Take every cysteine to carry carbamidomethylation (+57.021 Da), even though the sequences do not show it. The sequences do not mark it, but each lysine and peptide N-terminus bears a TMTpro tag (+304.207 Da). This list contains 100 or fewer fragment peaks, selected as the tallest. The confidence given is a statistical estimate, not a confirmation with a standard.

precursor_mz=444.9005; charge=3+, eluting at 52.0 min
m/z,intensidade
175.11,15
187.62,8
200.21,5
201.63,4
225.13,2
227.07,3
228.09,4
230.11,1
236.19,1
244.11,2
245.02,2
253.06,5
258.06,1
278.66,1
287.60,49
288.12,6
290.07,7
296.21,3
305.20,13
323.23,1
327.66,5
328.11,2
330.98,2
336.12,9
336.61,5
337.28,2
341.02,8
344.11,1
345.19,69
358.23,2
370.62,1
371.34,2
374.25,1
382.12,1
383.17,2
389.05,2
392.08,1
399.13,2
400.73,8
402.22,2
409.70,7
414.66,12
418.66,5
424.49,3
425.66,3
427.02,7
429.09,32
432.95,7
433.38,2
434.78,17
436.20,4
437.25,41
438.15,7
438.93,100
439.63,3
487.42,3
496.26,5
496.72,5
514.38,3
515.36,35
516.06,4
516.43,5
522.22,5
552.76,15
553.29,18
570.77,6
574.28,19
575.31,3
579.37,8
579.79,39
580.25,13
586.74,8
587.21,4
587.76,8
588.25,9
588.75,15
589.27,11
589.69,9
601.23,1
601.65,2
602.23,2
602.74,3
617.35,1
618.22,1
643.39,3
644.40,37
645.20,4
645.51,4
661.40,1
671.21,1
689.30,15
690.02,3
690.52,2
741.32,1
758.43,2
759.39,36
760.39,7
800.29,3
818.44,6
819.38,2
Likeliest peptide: PLEDHFDR (very strong, 99%)
PTMs: only the fixed ones | Monoisotopic mass: 1331.6795 Da | Mass error: +0.2 ppm | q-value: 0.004 | Neutral mass: 1331.680 Da
Peak labels: 175.11 is y1, 290.07 is y2, 437.25 is y3, 574.28 is y4, 287.60 is y4++, 689.30 is y5, 345.19 is y5++, 818.44 is y6, 409.70 is y6++, 402.22 is b1, 515.36 is b2, 644.40 is b3, 759.39 is b4, 579.79 is b7++, 336.12 is y5-H2O++, 400.73 is y6-H2O++, 438.93 is precursor-H2O+++, 438.15 is y3 iso1, 575.31 is y4 iso1, 760.39 is b4 iso1, 819.38 is y6 iso1

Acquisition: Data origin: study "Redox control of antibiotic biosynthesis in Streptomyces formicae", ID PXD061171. Taxon: Streptomyces formicae. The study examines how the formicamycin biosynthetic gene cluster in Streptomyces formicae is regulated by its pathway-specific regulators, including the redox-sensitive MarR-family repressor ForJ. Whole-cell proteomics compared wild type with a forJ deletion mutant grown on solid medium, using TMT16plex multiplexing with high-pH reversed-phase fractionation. For digestion, trypsin was used. Note that the data were acquired on Orbitrap Eclipse with CID fragmentation. Low-resolution MS/MS; allow 0.5 m/z on fragment masses.